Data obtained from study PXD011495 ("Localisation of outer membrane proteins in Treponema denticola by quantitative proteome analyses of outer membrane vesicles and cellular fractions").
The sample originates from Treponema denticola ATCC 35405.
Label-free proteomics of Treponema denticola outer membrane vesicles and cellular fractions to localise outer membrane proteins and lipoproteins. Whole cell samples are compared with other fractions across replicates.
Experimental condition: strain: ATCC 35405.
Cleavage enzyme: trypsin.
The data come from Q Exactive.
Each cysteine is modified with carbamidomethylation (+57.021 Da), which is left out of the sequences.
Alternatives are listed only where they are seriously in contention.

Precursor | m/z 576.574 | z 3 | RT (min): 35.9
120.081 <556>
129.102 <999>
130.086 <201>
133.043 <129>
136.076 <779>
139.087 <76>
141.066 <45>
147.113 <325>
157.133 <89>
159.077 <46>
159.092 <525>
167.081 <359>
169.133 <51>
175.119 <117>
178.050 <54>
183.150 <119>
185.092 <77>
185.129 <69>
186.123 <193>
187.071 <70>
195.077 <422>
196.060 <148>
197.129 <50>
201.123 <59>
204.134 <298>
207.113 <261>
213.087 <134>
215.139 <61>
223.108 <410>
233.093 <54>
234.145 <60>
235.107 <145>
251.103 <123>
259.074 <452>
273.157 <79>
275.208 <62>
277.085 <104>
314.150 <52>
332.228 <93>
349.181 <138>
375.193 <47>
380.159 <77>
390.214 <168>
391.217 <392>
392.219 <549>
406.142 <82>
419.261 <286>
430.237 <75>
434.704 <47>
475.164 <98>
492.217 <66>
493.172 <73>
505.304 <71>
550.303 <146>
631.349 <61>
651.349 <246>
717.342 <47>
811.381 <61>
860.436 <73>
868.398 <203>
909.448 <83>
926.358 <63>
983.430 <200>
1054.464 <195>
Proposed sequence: EM(+15.99)FSYADGCTMSGKK
Confidence: 99%
Modified residues: oxidation on M2 | Chemical formula: C71H110N18O26S3 | Explained intensity: 48% | Cleavages seen: 11 of 14 | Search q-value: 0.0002 | From protein: Tyrosine phenol-lyase (tpl, Q73NN4) | Order not shown by the fragments: E1-M2, F3-Y5
Fragment annotation:
- 120.081: immonium F
- 129.102: y1-H2O+
- 130.086: y1-NH3+
- 133.043: immonium C(cam)
- 136.076: immonium Y
- 147.113: y1+
- 213.087: b2-CH4SO+
- 259.074: b2-H2O+
- 273.157: SGK internal
- 275.208: y2+
- 277.085: b2+
- 332.228: y3+
- 406.142: b3-H2O+
- 419.261: y4+
- 434.704: y8++
- 492.217: y9++
- 493.172: b4-H2O+
- 550.303: y5+
- 651.349: y6+
- 811.381: y7+
- 868.398: y8+
- 983.430: y9+
- 1054.464: y10+